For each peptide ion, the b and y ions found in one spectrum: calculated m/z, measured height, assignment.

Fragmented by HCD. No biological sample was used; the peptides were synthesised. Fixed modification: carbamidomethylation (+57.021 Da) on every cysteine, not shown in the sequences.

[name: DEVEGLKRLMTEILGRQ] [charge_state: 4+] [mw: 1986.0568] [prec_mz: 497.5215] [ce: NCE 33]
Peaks
360.20 = 999 "y3"
473.28 = 899 "y4"
245.08 = 360 "b2"
701.36 = 330 "b12++"
581.67 = 270 "y15+++"
757.95 = 200 "y13++"
586.37 = 140 "y5"
237.15 = 110 "y4++"
822.47 = 110 "y14++"
344.15 = 90 "b3"
548.65 = 90 "y14+++"
672.89 = 60 "y11++"
147.08 = 50 "y1"
505.63 = 40 "y13+++"
636.83 = 40 "b11++"
1171.61 = 40 "b10"
520.79 = 30 "b9++"
715.41 = 30 "y6"
530.21 = 20 "b5"
608.85 = 20 "y10++"
729.43 = 20 "y12++"
//

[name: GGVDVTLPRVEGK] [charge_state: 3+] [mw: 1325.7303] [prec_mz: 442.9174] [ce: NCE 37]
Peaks
685.40 = 999 "y6"
899.53 = 519 "y8"
798.48 = 220 "y7"
204.13 = 140 "y2"
343.20 = 120 "y6++"
450.27 = 90 "y8++"
214.12 = 60 "b3"
329.15 = 60 "b4"
399.75 = 60 "y7++"
115.05 = 50 "b2"
147.11 = 50 "y1"
499.80 = 30 "y9++"
588.35 = 30 "y5"
432.25 = 20 "y4"
998.60 = 20 "y9"
333.18 = 10 "y3"
1113.63 = 10 "y10"
//

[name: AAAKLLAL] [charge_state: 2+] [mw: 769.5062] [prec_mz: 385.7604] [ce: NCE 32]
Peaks
132.10 = 999 "y1"
455.30 = 519 "b5"
143.08 = 480 "b2"
568.38 = 460 "b6"
203.14 = 350 "y2"
628.44 = 190 "y6"
342.21 = 180 "b4"
639.42 = 130 "b7"
557.40 = 90 "y5"
214.12 = 80 "b3"
699.48 = 50 "y7"
//

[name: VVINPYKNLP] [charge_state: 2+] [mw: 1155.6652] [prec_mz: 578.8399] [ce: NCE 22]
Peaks
116.07 = 999 "y1"
1041.61 = 999 "b9"
928.53 = 509 "b8"
731.41 = 420 "y6"
199.14 = 380 "b2"
521.31 = 260 "b9++"
464.77 = 220 "b8++"
845.45 = 220 "y7"
479.77 = 200 "y8++"
426.27 = 170 "b4"
958.54 = 160 "y8"
312.23 = 130 "b3"
814.48 = 110 "b7"
229.15 = 60 "y2"
366.21 = 50 "y6++"
423.23 = 40 "y7++"
343.20 = 20 "y3"
634.36 = 20 "y5"
686.39 = 20 "b6"
407.74 = 10 "b7++"
529.31 = 10 "y9++"
//

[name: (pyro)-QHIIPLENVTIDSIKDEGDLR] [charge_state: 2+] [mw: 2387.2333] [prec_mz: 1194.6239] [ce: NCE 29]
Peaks
362.18 = 999 "b3"
957.49 = 949 "y17++"
475.27 = 470 "b4"
249.10 = 370 "b2"
288.20 = 310 "y2"
1913.98 = 300 "y17"
1014.04 = 210 "y18++"
1361.69 = 200 "y12"
1032.53 = 190 "y9"
589.29 = 170 "y5"
1147.56 = 130 "y10"
1574.80 = 130 "y14"
175.12 = 90 "y1"
704.32 = 90 "y6"
1260.64 = 80 "y11"
832.42 = 70 "y7"
1460.76 = 70 "y13"
1703.84 = 70 "y15"
852.43 = 60 "y15++"
//

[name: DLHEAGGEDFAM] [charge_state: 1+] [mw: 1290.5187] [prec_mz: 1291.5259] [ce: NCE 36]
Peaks
366.18 = 999 "b3"
495.22 = 799 "b4"
566.26 = 390 "b5"
924.37 = 230 "b9"
623.28 = 140 "b6"
809.34 = 140 "b8"
680.30 = 130 "b7"
1071.44 = 110 "b10"
1063.41 = 100 "y10"
1142.47 = 70 "b11"
221.10 = 20 "y2"
797.31 = 20 "y8"
//

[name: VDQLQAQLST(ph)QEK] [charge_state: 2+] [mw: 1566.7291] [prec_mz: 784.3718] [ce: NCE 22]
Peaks
984.44 = 999 "y8"
343.16 = 639 "b3"
672.26 = 539 "y5"
677.32 = 490 "y11++"
584.30 = 380 "b5"
456.25 = 340 "b4"
1225.58 = 340 "y10"
785.34 = 330 "y6"
1112.50 = 330 "y9"
655.34 = 250 "b6"
896.48 = 250 "b8"
783.40 = 230 "b7"
913.40 = 220 "y7"
585.23 = 190 "y4"
147.11 = 130 "y1"
276.16 = 110 "y2"
983.52 = 110 "b9"
404.21 = 90 "y3"
215.10 = 80 "b2"
//

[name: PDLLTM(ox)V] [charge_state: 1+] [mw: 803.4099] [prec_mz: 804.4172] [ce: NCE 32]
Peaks
326.17 = 999 "b3"
213.09 = 440 "b2"
366.17 = 270 "y3"
439.26 = 260 "b4"
265.12 = 190 "y2"
540.30 = 140 "b5"
687.34 = 60 "b6"
479.25 = 40 "y4"
592.34 = 30 "y5"
//

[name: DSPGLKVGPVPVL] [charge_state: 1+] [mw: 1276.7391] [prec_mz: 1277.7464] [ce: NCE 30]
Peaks
697.39 = 999 "b7"
328.22 = 500 "y3"
754.41 = 390 "b8"
470.22 = 380 "b5"
950.53 = 340 "b10"
808.53 = 260 "y8"
1162.72 = 260 "y12"
1075.69 = 250 "y11"
357.14 = 240 "b4"
598.32 = 120 "b6"
1146.65 = 110 "b12"
680.43 = 100 "y7"
524.34 = 50 "y5"
581.37 = 50 "y6"
851.46 = 50 "b9"
978.63 = 40 "y10"
921.61 = 30 "y9"
//

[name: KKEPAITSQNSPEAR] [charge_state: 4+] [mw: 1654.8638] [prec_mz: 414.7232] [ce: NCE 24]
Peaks
472.25 = 999 "y4"
549.30 = 340 "b10++"
492.28 = 260 "b9++"
236.63 = 230 "y4++"
246.16 = 220 "y2"
375.20 = 160 "y3"
559.28 = 100 "y5"
554.33 = 80 "b5"
334.21 = 70 "b6++"
395.55 = 70 "b11+++"
667.41 = 60 "b6"
129.10 = 50 "b2++"
175.12 = 50 "y1"
384.73 = 50 "b7++"
428.25 = 40 "b8++"
280.15 = 30 "y5++"
592.82 = 30 "b11++"
673.33 = 30 "y6"
768.46 = 30 "b7"
386.24 = 20 "b3"
//

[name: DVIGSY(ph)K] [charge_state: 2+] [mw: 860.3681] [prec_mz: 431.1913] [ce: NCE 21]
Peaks
647.28 = 999 "y5"
534.20 = 749 "y4"
215.10 = 519 "b2"
324.14 = 330 "y5++"
328.19 = 70 "b3"
477.17 = 70 "y3"
147.11 = 10 "y1"
373.68 = 10 "y6++"
385.21 = 10 "b4"
390.14 = 10 "y2"
//